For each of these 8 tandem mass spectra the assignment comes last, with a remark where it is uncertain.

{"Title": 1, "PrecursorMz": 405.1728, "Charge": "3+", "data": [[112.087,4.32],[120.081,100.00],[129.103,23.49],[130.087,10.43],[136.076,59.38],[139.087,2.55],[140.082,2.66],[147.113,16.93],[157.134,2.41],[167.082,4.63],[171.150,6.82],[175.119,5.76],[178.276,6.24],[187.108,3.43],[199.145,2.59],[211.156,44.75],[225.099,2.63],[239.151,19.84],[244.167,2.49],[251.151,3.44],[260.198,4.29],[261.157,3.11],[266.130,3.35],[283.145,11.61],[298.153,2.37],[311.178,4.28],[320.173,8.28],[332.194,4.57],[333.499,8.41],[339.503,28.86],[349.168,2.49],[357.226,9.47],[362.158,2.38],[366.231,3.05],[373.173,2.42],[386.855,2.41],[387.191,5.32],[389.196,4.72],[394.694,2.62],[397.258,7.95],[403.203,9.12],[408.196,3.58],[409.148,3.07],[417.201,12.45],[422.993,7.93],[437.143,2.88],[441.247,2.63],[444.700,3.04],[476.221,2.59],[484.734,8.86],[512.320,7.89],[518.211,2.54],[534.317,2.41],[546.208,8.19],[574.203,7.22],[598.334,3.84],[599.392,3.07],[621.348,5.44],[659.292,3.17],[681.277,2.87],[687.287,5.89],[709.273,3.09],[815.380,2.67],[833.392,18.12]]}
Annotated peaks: 147.113 y1, 260.198 y2, 397.258 y3, 534.317 y4, 621.348 y5, 311.178 y5(2+), 129.103 y1-H2O, 130.087 y1-NH3, 403.203 y7-H3PO4(2+), 484.734 y8-H3PO4(2+), 283.145 a2, 225.099 internal-SH, 251.151 internal-HL, 362.158 internal-SHH, 120.081 immonium F, 136.076 immonium Y
Sequence: FYS(ph)DSHHLK
Confidence in the match: 98%
Competing matches: none in contention
Modifications: phosphorylation on S3; Intensity explained: 47%

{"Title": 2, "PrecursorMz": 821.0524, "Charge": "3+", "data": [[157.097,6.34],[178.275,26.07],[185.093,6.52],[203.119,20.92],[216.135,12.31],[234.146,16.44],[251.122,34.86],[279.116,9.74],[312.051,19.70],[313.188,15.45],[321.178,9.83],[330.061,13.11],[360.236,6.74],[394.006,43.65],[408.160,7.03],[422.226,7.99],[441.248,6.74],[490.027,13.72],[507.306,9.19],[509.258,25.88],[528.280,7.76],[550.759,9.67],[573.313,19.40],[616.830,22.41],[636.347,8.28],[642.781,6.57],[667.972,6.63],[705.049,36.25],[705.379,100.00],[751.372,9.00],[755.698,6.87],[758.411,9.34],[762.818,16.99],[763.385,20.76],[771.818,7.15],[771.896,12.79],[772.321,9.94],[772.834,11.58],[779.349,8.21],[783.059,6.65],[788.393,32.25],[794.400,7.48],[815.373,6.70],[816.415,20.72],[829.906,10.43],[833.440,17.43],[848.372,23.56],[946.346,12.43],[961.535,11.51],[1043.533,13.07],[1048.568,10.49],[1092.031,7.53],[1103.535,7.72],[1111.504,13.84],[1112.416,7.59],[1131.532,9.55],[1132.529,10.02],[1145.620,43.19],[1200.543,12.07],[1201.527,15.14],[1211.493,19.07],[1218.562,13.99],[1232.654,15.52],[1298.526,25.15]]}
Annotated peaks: 234.146 y2, 321.178 y3, 422.226 y4, 509.258 y5, 705.379 y7, 833.440 y8, 961.535 y9, 1048.568 y10, 1145.620 y11, 573.313 y11(2+), 1232.654 y12, 616.830 y12(2+), 758.411 y15(2+), 1092.031 y20(2+), 279.116 b2, 408.160 b3, 779.349 b6, 946.346 b7, 216.135 y2-H2O, 816.415 y8-NH3, 848.372 b7-H3PO4, 1131.532 b10-H3PO4, 1211.493 b10-H2O, 1218.562 b11-H3PO4, 1298.526 b11-H2O, 829.906 b15-H3PO4(2+), 251.122 a2, 788.393 prec-H3PO4(3+), 815.373 prec-NH3(3+), 157.097 internal-PS-CO, 185.093 internal-PS, 313.188 internal-PSK, 441.248 internal-PSKQ, 1132.529 b10-H3PO4 M+1
Sequence: FMEQSRS(ph)PSVSPSKQPVSTSSK
Confidence in the match: 95%
Competing matches: none in contention
Modifications: phosphorylation on S7; Intensity explained: 60%

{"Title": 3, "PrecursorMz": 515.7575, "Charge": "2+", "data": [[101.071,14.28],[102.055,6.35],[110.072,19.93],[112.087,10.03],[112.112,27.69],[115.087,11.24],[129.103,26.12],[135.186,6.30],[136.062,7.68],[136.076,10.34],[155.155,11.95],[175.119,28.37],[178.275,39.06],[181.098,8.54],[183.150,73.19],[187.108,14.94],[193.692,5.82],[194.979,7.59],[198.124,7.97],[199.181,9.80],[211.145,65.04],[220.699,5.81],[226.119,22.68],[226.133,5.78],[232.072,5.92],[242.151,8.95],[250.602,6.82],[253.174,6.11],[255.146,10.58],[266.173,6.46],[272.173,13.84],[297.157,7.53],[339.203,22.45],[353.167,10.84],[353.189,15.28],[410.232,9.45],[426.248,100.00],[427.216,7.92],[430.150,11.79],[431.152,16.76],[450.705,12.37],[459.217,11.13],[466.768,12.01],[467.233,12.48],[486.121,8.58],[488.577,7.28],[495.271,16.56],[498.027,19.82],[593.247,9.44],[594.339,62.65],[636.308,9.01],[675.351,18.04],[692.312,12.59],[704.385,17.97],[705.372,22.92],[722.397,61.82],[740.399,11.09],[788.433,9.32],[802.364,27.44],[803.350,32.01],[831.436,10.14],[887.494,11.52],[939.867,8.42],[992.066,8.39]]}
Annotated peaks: none made
Sequence: no peptide assigned

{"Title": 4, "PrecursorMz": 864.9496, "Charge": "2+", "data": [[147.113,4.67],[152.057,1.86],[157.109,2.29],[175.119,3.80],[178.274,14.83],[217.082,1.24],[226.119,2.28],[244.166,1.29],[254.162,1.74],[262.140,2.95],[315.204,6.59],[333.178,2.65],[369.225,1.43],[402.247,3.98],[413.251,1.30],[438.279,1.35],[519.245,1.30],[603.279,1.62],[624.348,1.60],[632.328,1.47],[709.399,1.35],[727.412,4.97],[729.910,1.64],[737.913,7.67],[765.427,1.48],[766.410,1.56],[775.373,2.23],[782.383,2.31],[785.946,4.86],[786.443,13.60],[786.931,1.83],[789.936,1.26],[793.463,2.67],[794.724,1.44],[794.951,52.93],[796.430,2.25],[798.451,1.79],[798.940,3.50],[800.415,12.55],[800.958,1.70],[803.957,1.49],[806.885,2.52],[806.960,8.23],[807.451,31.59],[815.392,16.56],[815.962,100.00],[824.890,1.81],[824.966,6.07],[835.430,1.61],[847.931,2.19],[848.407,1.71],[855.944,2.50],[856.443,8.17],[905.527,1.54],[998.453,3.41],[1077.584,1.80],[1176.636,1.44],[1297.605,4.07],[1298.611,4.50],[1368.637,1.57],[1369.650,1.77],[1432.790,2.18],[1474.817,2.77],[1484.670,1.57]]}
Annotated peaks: none made
Sequence: unidentified

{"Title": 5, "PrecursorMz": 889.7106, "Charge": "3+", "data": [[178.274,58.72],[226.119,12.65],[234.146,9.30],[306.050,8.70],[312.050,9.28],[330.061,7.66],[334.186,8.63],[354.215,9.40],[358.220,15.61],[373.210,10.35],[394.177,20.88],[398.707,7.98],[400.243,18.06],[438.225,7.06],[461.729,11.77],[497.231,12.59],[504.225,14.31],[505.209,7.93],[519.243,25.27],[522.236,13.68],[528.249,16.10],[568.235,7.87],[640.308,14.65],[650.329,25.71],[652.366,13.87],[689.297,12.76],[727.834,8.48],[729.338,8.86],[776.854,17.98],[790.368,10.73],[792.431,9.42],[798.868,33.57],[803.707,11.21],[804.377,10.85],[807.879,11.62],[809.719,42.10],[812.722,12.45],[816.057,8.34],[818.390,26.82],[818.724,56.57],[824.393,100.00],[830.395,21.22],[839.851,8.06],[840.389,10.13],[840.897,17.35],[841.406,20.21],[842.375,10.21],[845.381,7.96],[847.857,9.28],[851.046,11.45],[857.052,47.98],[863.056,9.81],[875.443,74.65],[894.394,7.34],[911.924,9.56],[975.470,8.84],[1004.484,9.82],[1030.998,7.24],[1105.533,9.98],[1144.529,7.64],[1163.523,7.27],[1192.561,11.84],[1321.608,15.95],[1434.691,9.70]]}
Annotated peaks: 234.146 y2, 394.177 y3, 522.236 y4, 650.329 y5, 875.443 y7, 438.225 y7(2+), 1004.484 y8, 1105.533 y9, 1192.561 y10, 1321.608 y11, 1434.691 y12, 400.243 b3, 894.394 b7, 504.225 y4-H2O, 505.209 y4-NH3, 334.186 b6-H3PO4(2+), 398.707 b7-H3PO4(2+), 568.235 b10-H3PO4(2+), 689.297 b12-H3PO4(2+), 847.857 b15-H3PO4(2+), 857.052 prec-H3PO4(3+), 354.215 internal-PQK, 729.338 internal-PQKQC(cam)S
Sequence: RSRPTS(ph)EGS(ph)DIESTEPQKQC(cam)SK
Confidence in the match: 65%
Competing matches: RSRPT(ph)SEGS(ph)DIESTEPQKQC(cam)SK (confidence 25%); RS(ph)RPTSEGS(ph)DIESTEPQKQC(cam)SK (confidence 5%)

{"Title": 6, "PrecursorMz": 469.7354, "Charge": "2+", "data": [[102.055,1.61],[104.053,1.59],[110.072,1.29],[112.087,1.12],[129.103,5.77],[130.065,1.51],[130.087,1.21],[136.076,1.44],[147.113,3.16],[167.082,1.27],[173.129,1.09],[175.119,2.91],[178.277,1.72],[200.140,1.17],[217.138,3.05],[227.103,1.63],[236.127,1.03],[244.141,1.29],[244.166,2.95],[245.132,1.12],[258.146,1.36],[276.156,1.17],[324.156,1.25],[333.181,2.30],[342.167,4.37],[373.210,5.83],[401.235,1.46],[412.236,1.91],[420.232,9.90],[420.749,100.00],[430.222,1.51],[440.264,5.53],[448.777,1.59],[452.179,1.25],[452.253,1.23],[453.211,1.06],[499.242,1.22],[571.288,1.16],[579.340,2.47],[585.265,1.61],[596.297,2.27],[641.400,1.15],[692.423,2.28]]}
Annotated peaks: none made
Sequence: unassigned

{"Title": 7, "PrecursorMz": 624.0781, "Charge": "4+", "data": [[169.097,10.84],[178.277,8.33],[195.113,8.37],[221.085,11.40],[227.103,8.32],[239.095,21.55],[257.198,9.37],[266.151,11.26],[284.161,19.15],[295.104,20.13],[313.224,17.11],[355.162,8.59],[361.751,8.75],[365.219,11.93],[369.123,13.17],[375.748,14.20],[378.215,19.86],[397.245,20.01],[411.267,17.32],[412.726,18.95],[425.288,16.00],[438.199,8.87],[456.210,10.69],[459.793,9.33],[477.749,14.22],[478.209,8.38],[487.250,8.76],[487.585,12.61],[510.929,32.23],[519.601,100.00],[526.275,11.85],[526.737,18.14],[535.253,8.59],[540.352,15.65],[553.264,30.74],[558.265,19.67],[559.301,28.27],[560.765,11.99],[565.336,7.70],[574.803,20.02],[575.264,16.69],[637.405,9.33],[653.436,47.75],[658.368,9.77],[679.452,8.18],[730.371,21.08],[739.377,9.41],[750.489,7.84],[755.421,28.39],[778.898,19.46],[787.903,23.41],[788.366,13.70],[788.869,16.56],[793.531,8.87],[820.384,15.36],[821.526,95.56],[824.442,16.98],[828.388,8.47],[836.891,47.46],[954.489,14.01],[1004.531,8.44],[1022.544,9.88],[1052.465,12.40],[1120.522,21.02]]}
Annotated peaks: 365.219 y3, 559.301 y5, 658.368 y6, 755.421 y7, 378.215 y7(2+), 1120.522 y10, 560.765 y10(2+), 788.366 y15(2+), 836.891 y16(2+), 558.265 y16(3+), 257.198 b2, 540.352 b5, 653.436 b6, 750.489 b7, 375.748 b7(2+), 821.526 b8, 411.267 b8(2+), 459.793 b9(2+), 824.442 y8-H3PO4, 412.726 y8-H3PO4(2+), 1022.544 y10-H3PO4, 739.377 y15-H3PO4(2+), 787.903 y16-H3PO4(2+), 793.531 a8, 169.097 internal-PA, 195.113 internal-PP, 227.103 internal-PE, 266.151 internal-PAP, 284.161 internal-PSV, 355.162 internal-PEGA, 397.245 internal-PSVL, 456.210 internal-PEGAT, 553.264 internal-PPEGAT, 565.336 internal-PSVLPA, 788.869 y15(2+) M+1
Sequence: KKPSVLPAPPEGATPTS(ph)PVGHFAK
Confidence in the match: 98%
Competing matches: none in contention
Modifications: phosphorylation on S17; Intensity explained: 58%

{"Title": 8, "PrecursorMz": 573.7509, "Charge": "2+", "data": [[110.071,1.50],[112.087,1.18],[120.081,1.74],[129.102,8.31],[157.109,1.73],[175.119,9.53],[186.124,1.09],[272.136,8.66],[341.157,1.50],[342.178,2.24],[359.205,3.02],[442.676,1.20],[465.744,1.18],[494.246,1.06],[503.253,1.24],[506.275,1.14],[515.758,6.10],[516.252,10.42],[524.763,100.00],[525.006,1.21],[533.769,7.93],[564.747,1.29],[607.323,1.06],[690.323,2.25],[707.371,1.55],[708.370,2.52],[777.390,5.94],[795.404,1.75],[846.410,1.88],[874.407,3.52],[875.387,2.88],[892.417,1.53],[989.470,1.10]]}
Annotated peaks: none made
Sequence: not identified

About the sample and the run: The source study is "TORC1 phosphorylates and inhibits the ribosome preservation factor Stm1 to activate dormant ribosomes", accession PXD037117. Species listed for the study: Saccharomyces cerevisiae and Homo sapiens. Data acquired on Orbitrap Fusion Lumos.